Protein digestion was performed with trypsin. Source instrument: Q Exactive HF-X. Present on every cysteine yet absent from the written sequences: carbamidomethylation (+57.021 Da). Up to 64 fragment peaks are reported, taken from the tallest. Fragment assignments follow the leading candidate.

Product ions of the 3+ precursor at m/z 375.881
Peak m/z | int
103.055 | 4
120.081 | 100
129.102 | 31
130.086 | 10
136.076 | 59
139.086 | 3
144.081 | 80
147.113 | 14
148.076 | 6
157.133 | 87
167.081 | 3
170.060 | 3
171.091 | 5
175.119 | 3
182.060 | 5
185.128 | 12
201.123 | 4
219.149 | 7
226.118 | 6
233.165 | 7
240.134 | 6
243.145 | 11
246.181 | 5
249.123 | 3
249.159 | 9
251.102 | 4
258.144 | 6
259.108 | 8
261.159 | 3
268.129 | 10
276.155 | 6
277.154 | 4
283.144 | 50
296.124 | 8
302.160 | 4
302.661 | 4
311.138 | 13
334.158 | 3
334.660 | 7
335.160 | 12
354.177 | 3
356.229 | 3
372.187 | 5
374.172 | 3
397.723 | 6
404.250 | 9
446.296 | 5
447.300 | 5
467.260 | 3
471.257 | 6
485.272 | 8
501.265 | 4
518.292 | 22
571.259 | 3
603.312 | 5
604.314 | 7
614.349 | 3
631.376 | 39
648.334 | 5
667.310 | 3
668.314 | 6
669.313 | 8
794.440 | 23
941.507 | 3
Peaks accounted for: 147.113 is y1 +K | 276.155 is y2 +E | 404.250 is y3 +K | 518.292 is y4 +N | 631.376 is y5 +I | 794.440 is y6 +Y | 397.723 is y6²⁺ | 941.507 is y7 +F | 471.257 is y7²⁺ | 185.128 is b2 +AI | 129.102 is y1-H2O | 130.086 is y1-NH3 | 258.144 is y2-H2O | 501.265 is y4-NH3 | 614.349 is y5-NH3 | 157.133 is a2 | 233.165 is internal IF-CO | 243.145 is internal NK | 249.159 is internal YI-CO | 261.159 is internal IF | 277.154 is internal YI | 283.144 is internal FY-CO | 311.138 is internal FY | 354.177 is internal NKE-H2O | 356.229 is internal INK | 372.187 is internal NKE | 485.272 is internal INKE | 120.081 is F immonium | 136.076 is Y immonium
First choice: AIFYINKEK, confident, 99%
Monoisotopic mass: 1124.6230 Da | Bonds covered: 7 of 8 | Measured neutral mass: 1124.621 Da